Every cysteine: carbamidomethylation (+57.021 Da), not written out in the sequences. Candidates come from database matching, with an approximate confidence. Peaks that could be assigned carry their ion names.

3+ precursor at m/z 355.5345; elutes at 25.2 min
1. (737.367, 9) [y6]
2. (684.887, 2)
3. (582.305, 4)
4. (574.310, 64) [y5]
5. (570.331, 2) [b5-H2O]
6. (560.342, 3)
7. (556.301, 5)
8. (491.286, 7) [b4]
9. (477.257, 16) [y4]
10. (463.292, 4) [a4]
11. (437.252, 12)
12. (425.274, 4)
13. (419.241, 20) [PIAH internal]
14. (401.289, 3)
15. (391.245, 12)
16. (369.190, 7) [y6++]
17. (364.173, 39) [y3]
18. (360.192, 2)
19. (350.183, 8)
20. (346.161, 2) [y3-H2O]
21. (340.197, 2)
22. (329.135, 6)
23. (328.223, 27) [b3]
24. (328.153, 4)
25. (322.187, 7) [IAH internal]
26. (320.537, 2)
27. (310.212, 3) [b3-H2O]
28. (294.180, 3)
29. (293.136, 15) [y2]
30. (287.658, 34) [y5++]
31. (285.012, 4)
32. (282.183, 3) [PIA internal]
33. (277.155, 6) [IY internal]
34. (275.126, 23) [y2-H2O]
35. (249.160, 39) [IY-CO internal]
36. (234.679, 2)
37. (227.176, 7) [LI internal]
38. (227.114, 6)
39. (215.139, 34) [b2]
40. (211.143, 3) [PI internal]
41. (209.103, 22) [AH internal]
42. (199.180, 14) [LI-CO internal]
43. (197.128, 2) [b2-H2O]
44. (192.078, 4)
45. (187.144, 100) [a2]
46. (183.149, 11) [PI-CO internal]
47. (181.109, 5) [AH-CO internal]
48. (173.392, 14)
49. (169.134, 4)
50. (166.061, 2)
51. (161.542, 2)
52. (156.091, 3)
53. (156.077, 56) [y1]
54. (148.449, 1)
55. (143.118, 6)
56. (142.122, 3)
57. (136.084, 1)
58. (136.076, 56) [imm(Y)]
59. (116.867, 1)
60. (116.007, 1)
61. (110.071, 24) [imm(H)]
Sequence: TLIYPIAHH (confidence 0.99)
Mass error: +0.2 ppm; Cleavages seen: 7 of 8; Precursor neutral mass: 1063.582 Da; Peptide ends: one end was not made by the enzyme

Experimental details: Origin (species): Ferrimicrobium acidiphilum DSM 19497. Experimental condition: run type: fraction series; strain: DSM 19497; material: cells; fraction: basic reverse phase fraction 10. Digestion protease: trypsin. The instrument was Orbitrap Fusion, and the fragmentation method was HCD.